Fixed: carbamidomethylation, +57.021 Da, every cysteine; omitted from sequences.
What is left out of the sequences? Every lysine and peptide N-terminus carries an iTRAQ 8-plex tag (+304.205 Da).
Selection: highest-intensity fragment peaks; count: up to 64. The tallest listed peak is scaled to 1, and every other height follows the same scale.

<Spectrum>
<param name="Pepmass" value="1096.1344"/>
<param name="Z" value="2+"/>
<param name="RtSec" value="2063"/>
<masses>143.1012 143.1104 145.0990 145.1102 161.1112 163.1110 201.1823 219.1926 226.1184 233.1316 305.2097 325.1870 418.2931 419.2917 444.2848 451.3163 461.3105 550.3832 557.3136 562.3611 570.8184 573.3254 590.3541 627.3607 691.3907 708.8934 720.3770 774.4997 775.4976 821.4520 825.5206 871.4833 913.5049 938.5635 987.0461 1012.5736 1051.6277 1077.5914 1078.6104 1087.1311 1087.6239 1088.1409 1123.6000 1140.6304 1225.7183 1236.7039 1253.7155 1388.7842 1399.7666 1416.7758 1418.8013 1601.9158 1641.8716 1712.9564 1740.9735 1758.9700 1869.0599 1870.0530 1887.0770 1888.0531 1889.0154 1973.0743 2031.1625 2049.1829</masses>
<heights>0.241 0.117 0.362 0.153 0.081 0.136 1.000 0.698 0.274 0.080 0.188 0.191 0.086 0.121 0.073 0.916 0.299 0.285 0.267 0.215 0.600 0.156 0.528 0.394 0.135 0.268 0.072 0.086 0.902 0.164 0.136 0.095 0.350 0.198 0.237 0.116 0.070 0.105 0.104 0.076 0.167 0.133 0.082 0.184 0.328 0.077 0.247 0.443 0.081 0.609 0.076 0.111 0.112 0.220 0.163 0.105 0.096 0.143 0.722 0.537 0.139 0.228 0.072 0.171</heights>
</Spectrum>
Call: REPPEVQIYPQVK (0.99)
Modified residues: only the fixed ones
Chemical formula: C86[13C]14H163N25[15N]2O27
Monoisotopic mass: 2190.2622 Da
Intensity explained: 56%
Backbone bonds with an ion: 9 of 12
Measured neutral mass: 2190.254 Da
Assigned peaks:
* 451.32 = y1+
* 775.50 = y4+
* 1416.78 = b9+
* 570.82 = b7++
* 590.35 = b2+
* 1388.78 = a9+
* 627.36 = b8++
* 913.50 = b5+
* 1225.72 = a8+
* 461.31 = b1+
* 550.38 = y2+
* 226.12 = int(PQ)
* 708.89 = b9++
* 1253.72 = b8+
* 1712.96 = y12-H2O+
* 562.36 = a2+
* 938.56 = y5+
* 325.19 = int(PQV)
* 305.21 = intact tag
* 1140.63 = b7+
* 1087.62 = p-NH3++
* 821.45 = b11++
* 1740.97 = b12+
* 573.33 = b2-NH3+
* 1012.57 = b6+
* 1641.87 = b11+
* 1601.92 = y11+
* 1123.60 = b7-NH3+
* 1399.77 = b9-NH3+
* 1087.13 = p-H2O++

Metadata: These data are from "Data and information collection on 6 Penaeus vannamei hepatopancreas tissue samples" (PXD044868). Taxonomy: Penaeus vannamei. Recorded for this sample: material: hepatopancreas; treatment: white spot syndrome virus infection; time: 12 h post infection. The enzyme used for digestion was trypsin. The instrument in this experiment was Q Exactive HF.